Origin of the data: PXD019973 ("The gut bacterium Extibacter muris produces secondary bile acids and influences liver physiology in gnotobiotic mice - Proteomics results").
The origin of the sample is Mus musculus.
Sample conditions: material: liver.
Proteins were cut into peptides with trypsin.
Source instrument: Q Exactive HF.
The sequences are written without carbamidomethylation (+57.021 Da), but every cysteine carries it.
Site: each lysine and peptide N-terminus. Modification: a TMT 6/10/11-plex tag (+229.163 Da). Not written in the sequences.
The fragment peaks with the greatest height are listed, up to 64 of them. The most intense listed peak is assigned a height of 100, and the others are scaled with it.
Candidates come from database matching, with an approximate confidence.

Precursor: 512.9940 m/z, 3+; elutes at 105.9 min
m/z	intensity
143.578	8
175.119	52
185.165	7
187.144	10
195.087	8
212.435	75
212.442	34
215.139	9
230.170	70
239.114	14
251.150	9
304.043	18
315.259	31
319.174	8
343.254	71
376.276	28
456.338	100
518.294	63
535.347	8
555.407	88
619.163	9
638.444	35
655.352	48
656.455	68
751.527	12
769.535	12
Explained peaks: {"175.119": "y1 +R", "518.294": "y4 +TLE", "655.352": "y5 +H", "343.254": "b1 +I", "456.338": "b2 +L", "555.407": "b3 +V", "656.455": "b4 +T", "769.535": "b5 +L", "143.578": "y2-H2O(2+)", "319.174": "y5-H2O(2+)", "638.444": "b4-H2O", "751.527": "b5-H2O", "315.259": "a1", "187.144": "internal TL-CO", "215.139": "internal TL", "239.114": "internal HT", "251.150": "internal LH", "230.170": "whole tag"}
What it could be:
- ILVTLLHTLER: 0.99
Intensity explained: 79%
Bonds covered: 8 of 10
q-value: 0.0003
Observed mass: 1535.960 Da